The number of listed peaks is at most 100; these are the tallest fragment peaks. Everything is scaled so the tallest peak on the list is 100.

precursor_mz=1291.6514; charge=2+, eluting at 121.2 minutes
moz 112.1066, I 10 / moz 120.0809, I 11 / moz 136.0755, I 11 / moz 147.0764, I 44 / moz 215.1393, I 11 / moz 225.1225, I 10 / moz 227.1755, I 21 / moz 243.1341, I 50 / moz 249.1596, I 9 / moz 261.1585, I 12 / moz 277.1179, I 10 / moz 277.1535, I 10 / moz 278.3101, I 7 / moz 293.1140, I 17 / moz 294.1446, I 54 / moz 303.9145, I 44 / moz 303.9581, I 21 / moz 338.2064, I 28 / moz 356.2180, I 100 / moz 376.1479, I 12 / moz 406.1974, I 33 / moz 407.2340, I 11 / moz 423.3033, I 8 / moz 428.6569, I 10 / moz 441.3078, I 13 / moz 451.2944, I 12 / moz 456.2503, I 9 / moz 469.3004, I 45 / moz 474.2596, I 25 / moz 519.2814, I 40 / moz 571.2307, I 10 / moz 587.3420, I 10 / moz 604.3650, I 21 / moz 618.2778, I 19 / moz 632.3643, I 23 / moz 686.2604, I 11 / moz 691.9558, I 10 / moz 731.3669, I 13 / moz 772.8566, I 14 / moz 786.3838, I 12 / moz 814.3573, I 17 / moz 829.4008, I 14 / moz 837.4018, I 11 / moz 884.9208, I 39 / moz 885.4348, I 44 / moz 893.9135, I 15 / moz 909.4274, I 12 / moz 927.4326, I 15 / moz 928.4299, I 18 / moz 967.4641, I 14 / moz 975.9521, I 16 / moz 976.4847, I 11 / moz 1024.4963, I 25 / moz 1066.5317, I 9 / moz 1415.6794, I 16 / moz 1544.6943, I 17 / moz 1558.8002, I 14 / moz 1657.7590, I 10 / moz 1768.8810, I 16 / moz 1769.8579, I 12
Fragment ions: 147.0764: y1 | 294.1446: y2 | 407.2340: y3 | 927.4326: y7 | 1024.4963: y8 | 975.9521: y16^2 | 243.1341: b2 | 356.2180: b3 | 469.3004: b4 | 632.3643: b5 | 1558.8002: b13 | 967.4641: b16^2 | 277.1179: y2-NH3 | 909.4274: y7-H2O | 225.1225: b2-H2O | 338.2064: b3-H2O | 451.2944: b4-H2O | 215.1393: a2 | 441.3078: a4 | 227.1755: internal LL | 249.1596: internal LY-CO | 261.1585: internal LF | 277.1535: internal LY | 376.1479: internal PDY | 406.1974: internal YLE | 519.2814: internal YLEL | 571.2307: internal PC(cam)GQQ | 618.2778: internal PDYLE | 686.2604: internal PC(cam)GQQD | 120.0809: imm. F | 136.0755: imm. Y
Shortlist:
  ELLLYPC(cam)GQQDKLPDYLELFQ	99%
Formula: C119H180N26O36S | Theoretical neutral mass: 2581.2774 Da | Mass error: +4.2 ppm | Matched intensity: 60% | Bond coverage: 10 of 20 | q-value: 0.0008 | Protein's organism: Mus musculus | Order taken from the database: E1-L2, P6-L13, D15-Y16, L17-E18

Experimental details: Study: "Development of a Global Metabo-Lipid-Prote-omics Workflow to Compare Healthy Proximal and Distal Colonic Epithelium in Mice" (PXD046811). The sample material stems from Mus musculus. Digested with trypsin. The instrument was Q Exactive HF-X, and the fragmentation method was HCD.